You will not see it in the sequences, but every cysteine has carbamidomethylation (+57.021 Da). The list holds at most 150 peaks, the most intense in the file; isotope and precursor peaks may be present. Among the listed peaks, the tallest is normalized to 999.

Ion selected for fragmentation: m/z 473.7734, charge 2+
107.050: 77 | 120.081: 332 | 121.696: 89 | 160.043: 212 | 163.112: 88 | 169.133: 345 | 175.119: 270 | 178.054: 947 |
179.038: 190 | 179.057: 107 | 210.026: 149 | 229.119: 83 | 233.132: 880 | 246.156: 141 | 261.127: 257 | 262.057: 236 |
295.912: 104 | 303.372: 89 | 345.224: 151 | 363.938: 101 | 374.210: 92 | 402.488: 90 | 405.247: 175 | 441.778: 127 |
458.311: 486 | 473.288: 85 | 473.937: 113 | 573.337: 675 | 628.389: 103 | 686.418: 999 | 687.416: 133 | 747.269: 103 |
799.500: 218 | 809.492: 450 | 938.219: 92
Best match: M(ox)LLDIVAR
Confidence: almost certain
Lower-ranked matches: none
Precursor mass error: +0.5 ppm | Share of listed intensity explained: 50% | Bond coverage: 7 of 7 | Precursor neutral mass: 945.532 Da
Assignments: y1 (175.119), internal LD (229.119), a2 (233.132), y2 (246.156), b2 (261.127), y3 (345.224), b3 (374.210), y4 (458.311), y5 (573.337), y6 (686.418), y6 M+1 (687.416), y7 (799.500)

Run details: Enzyme: trypsin. Which instrument and fragmentation? Q Exactive and HCD.